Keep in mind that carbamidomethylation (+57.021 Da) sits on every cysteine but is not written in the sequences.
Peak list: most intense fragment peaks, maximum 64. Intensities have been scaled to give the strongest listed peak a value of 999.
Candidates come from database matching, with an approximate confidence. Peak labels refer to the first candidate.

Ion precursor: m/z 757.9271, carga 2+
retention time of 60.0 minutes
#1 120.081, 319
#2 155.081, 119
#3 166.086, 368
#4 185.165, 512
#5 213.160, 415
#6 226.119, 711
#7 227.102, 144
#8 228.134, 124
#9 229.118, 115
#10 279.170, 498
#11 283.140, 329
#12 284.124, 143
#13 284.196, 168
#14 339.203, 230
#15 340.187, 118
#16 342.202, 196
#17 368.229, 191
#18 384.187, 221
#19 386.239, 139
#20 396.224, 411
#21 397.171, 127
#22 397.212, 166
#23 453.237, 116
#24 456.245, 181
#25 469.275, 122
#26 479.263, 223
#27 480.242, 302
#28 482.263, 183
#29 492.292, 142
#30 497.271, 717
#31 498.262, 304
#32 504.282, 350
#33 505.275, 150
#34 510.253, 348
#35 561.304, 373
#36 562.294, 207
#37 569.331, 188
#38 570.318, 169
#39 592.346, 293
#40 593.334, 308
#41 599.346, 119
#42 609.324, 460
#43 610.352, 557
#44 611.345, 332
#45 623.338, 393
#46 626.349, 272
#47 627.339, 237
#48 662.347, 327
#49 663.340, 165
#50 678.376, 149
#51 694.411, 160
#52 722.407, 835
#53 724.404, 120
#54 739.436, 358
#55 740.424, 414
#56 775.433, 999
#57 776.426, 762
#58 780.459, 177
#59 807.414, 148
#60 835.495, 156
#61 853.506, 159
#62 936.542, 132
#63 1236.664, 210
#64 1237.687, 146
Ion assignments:
m/z 775.433: y(7)
m/z 722.407: b(7)-H2O
m/z 185.165: a(2)
m/z 279.170: y(2)
m/z 609.324: b(6)-H2O
m/z 213.160: b(2)
m/z 740.424: b(7)
m/z 396.224: int. GPQL
m/z 561.304: y(5)
m/z 166.086: y(1)
m/z 504.282: y(4)
m/z 283.140: int. GPQ
m/z 662.347: y(6)
m/z 120.081: immonium F
m/z 627.339: b(6)
m/z 339.203: int. PQL
m/z 384.187: int. TGPQ
m/z 342.202: b(3)
m/z 570.318: b(5)
m/z 284.196: int. LGI
m/z 853.506: b(8)
m/z 835.495: b(8)-H2O
m/z 936.542: b(9)-H2O
Leading candidate: IVEN(deam)LGILTGPQLF (0.98)
Precursor error: +0.3 ppm | Bond coverage: 10 of 13 | Protein: Epidermal growth factor receptor kinase substrate 8-like protein 2 (EPS8L2, Q9H6S3) | Residues: 646-659 | Species: Homo sapiens | Neutral mass: 1513.840 Da

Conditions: The sample was prepared from Homo sapiens. Fragmentation used: HCD.